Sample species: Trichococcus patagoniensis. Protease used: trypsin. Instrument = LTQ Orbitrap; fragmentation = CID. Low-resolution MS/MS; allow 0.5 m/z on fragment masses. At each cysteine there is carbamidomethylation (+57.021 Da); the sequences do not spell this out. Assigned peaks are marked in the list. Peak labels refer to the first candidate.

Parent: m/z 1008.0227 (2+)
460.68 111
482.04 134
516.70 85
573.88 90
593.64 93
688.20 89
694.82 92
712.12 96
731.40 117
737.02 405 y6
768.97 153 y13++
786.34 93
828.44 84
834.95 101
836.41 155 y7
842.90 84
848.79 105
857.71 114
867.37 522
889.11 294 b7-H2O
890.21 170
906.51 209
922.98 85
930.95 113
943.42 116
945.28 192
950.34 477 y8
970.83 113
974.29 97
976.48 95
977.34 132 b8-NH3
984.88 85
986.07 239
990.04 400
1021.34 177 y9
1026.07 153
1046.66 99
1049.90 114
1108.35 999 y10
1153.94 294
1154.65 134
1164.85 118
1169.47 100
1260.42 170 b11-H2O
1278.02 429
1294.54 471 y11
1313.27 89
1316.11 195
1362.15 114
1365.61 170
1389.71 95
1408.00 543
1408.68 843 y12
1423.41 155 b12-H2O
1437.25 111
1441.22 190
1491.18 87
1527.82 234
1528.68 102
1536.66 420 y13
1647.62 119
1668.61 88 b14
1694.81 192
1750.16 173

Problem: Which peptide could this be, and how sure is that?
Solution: YTTIQNWSANVYNLVTK
How sure: 99%
Alternatives: -

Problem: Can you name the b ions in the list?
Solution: b14.